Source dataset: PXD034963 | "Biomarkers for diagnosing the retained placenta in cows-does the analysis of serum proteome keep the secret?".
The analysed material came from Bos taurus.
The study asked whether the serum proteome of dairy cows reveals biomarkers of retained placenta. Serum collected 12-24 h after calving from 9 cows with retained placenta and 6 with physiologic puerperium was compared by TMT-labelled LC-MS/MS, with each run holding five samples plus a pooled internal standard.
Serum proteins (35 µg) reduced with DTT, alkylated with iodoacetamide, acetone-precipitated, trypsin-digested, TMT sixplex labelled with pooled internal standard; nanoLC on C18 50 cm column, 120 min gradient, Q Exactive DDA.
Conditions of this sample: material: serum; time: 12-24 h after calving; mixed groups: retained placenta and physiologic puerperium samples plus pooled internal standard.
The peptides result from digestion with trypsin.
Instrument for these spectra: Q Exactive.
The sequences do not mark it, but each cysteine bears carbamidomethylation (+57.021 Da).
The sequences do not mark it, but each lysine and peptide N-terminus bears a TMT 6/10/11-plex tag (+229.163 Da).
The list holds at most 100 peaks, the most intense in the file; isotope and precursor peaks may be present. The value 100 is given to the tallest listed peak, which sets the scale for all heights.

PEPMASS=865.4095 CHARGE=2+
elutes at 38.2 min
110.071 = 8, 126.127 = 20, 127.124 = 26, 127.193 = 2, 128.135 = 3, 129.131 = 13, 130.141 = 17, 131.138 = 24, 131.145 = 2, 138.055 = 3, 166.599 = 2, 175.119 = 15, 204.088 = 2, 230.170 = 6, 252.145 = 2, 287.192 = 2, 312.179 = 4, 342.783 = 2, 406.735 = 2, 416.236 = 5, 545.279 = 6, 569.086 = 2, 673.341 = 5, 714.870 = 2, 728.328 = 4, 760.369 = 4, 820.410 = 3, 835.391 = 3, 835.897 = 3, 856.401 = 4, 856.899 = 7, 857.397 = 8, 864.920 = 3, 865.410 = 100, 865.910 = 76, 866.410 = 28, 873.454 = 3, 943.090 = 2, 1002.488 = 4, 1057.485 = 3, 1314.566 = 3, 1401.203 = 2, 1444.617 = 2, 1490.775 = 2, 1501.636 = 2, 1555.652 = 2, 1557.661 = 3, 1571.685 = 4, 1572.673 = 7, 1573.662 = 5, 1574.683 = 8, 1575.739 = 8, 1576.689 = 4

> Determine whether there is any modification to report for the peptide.
No, none to report.

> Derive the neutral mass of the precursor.
1728.804 Da; that is (m/z − 1.00728) times 2.

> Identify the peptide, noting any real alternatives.
1) GEEQSLEQCQHR 99%

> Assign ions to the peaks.
  865.410 precursor++
  865.910 precursor++ M+1
  866.410 precursor++ M+2
  127.124 reporter
  131.138 reporter
  126.127 reporter
  130.141 reporter
  175.119 y1
  129.131 reporter
  110.071 immonium H
  857.397 precursor-NH3++ M+1
  856.899 precursor-NH3++
  230.170 tag ion
  545.279 b3
  416.236 b2
  673.341 b4
  1002.488 b7
  856.401 precursor-H2O++
  312.179 y2
  760.369 b5
  728.328 y5
  128.135 reporter
  1057.485 y8
  873.454 b6
  131.145 reporter
  287.192 b1

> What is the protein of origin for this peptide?
CD5 molecule like (CD5L, A6QNW7), residues 416 to 427.

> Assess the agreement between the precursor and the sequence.
The calculated m/z comes out at 865.4099, for an error of -0.5 ppm.

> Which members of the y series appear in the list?
y1, y2, y5 and y8.

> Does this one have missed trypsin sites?
The peptide contains none.